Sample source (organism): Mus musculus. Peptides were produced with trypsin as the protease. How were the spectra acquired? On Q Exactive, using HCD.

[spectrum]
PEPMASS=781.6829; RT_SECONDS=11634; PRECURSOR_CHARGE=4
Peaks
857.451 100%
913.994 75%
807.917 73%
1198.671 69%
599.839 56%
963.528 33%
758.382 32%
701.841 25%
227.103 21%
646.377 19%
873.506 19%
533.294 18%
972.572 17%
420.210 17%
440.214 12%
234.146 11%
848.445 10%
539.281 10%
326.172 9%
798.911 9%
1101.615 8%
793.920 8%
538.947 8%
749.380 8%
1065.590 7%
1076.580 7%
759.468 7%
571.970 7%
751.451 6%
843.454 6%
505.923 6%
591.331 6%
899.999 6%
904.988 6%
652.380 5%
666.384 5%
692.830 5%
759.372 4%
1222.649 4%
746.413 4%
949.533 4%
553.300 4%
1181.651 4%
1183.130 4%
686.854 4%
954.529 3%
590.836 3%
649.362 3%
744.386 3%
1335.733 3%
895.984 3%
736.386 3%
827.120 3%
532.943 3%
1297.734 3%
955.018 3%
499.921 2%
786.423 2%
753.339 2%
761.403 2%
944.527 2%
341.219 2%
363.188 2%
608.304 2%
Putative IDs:
1. EIVEHLSERGHDIVVLVPEVNLLLGESK | high, 99%
Modifications: none | Elemental formula: C139H231N37O44 | Theoretical neutral mass: 3122.6976 Da | Precursor mass error: +1.6 ppm | Bond coverage: 16 of 27 | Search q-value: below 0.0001 | Organism: Mus musculus | Precursor neutral mass: 3122.702 Da
Peak assignments: 234.146 is y2, 363.188 is y3, 420.210 is y4, 533.294 is y5, 646.377 is y6, 759.468 is y7, 873.506 is y8, 972.572 is y9, 1101.615 is y10, 1198.671 is y11, 599.839 is y11²⁺, 1297.734 is y12, 608.304 is b5, 701.841 is b12²⁺, 758.382 is b13²⁺, 505.923 is b13³⁺, 807.917 is b14²⁺, 538.947 is b14³⁺, 857.451 is b15²⁺, 571.970 is b15³⁺, 913.994 is b16²⁺, 963.528 is b17²⁺, 1076.580 is b19²⁺, 1183.130 is b21²⁺, 1181.651 is y11-NH3, 590.836 is y11-H2O²⁺, 591.331 is y11-NH3²⁺, 692.830 is b12-H2O²⁺, 749.380 is b13-H2O²⁺, 798.911 is b14-H2O²⁺, 848.445 is b15-H2O²⁺, 904.988 is b16-H2O²⁺, 954.529 is b17-H2O²⁺, 955.018 is b17-NH3²⁺, 227.103 is PE internal, 326.172 is VPE internal, 341.219 is NLL internal, 440.214 is PEVN internal, 553.300 is PEVNL internal, 666.384 is PEVNLL internal, 539.281 is b14³⁺ iso1